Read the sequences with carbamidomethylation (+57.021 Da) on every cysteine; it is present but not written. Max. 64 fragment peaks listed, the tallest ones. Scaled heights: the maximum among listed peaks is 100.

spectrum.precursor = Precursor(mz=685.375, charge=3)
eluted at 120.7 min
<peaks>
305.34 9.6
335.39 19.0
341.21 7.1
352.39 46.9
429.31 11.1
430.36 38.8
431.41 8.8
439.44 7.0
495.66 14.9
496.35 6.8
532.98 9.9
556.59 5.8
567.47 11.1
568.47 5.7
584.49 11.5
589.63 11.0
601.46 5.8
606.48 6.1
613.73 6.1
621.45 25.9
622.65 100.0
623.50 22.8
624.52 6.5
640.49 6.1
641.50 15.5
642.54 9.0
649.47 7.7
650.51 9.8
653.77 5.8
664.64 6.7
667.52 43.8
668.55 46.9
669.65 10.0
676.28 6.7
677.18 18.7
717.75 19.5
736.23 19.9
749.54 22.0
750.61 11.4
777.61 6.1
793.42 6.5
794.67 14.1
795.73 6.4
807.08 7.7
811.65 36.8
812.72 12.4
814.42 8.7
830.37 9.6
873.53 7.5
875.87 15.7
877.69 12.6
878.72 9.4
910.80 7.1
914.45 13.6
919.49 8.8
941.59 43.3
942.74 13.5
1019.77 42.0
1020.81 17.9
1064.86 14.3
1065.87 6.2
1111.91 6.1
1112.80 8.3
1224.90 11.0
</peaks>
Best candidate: LNLSGVNLPGVLQQGCVSAK, 0.99
Calculated monoisotopic mass: 2053.0990 Da; Intensity explained: 41%; Cleavages seen: 9 of 19; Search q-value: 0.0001; From protein: Ras-associated and pleckstrin homology domains-containing protein 1 (RAPH1, Q70E73); Position in protein: 1030-1049; Observed mass: 2053.103 Da
Explained peaks: y(12)++ 622.65; b(8) 811.65; y(6) 621.45; y(7) 749.54; y(14)++ 736.23; b(14)++ 717.75; b(17)++ 875.87; b(11) 1064.86; b(8)-NH3 794.67; y(18)++ 914.45; y(8) 877.69; b(8) iso1 812.72; b(6) 584.49; y(7) iso1 750.61; b(6)-NH3 567.47; b(12)++ 589.63; b(11)++ 532.98; y(3) 305.34; y(16)++ 814.42; y(8)++ 439.44; b(8)-NH3 iso1 795.73; b(11) iso1 1065.87; a(6) 556.59; b(13)++ 653.77

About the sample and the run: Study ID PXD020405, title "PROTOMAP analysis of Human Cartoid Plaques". The sample derives from Homo sapiens. Experimental condition: material: carotid atherosclerotic plaque tissue; clinical group: carotid atherosclerosis; method: SDS-PAGE in-gel tryptic digest, label-free LC-MS/MS; fraction: gel band 6. The proteins were cleaved with trypsin. The method of fragmentation was CID. Fragment m/z values are accurate only to about 0.5.